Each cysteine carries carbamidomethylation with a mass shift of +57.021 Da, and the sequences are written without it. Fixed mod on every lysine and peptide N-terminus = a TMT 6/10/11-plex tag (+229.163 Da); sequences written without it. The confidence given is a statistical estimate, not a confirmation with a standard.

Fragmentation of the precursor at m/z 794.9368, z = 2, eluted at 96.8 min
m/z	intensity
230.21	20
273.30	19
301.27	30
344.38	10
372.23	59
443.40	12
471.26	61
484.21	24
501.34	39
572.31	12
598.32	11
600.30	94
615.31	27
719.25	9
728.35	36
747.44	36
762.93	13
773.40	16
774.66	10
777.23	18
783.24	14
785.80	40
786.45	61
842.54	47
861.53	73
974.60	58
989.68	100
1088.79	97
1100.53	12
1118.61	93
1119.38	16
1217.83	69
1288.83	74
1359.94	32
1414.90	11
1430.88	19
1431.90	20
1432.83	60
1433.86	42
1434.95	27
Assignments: y(5) (501.34); y(6) (615.31); y(7) (728.35); y(8) (842.54); y(9) (989.68); y(10) (1118.61); y(11) (1217.83); y(12) (1288.83); b(1) (301.27); b(2) (372.23); b(3) (471.26); b(4) (600.30); b(5) (747.44); b(6) (861.53); b(7) (974.60); b(8) (1088.79); b(12) (1414.90); y(5)-17 (484.21); y(6)-17 (598.32); y(10)-18 (1100.53); a(1) (273.30); a(2) (344.38); a(3) (443.40); a(4) (572.31); parent-18^2+ (785.80)
Suggested sequence: AAVQ(+0.98)FNINPASAR - 0.99
Mods: deamidation on Q4 | Molecular formula: C67[13C]4H114N19[15N]O21 | Theoretical neutral mass: 1587.8572 Da | Precursor mass error: +1.2 ppm | Explained intensity: 75% | Bonds covered: 9 of 12 | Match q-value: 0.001 | Precursor neutral mass: 1587.859 Da

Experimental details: Sample organism: Paratrimastix pyriformis. Sample details: material: cells; tmt channels: differential centrifugation subcellular fractions (LOPIT). Protein cleavage by trypsin. Mass spectrometer Orbitrap Fusion, fragmentation CID. Fragment m/z values are accurate only to about 0.5.